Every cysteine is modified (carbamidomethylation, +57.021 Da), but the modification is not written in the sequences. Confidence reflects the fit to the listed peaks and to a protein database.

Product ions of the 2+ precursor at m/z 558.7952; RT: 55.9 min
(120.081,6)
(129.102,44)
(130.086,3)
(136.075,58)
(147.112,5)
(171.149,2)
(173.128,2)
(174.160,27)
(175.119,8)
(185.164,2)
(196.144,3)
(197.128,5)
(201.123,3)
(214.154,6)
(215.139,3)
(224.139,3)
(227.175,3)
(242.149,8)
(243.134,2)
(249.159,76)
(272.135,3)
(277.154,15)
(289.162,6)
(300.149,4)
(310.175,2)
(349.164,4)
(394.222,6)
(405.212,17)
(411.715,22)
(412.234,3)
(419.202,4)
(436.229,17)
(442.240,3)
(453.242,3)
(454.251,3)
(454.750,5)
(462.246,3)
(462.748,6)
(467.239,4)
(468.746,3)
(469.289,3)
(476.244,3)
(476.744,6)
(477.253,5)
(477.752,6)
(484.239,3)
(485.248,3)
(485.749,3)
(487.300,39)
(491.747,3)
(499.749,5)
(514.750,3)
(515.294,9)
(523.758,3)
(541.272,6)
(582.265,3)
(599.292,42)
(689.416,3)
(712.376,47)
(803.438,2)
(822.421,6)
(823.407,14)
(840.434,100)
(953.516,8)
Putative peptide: YIQLYFNR [99%]
Theoretical neutral mass: 1115.5764 Da
From protein: Corticosteroid-binding protein (CBP1, P31225)
Residues: 127-134
Taxon: Candida albicans
Marked peaks:
120.081: imm. F
136.075: imm. Y
175.119: y1
214.154: IQ-CO internal
242.149: IQ internal
249.159: a2
272.135: y2-NH3
277.154: b2
289.162: y2
300.149: y4 2+
405.212: b3
419.202: y3-NH3
436.229: y3
468.746: y7-NH3 2+
582.265: y4-NH3
599.292: y4
712.376: y5
823.407: y6-NH3
840.434: y6
953.516: y7

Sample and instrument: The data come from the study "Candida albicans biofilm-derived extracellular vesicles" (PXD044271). In terms of species, the sample is from Candida albicans. Sample conditions: strain: SC5314; material: biofilm-derived extracellular vesicles; medium: RPMI 1640 with HEPES; time: 48 h biofilm growth. Protease: trypsin. Mass spectrometer: Q Exactive HF.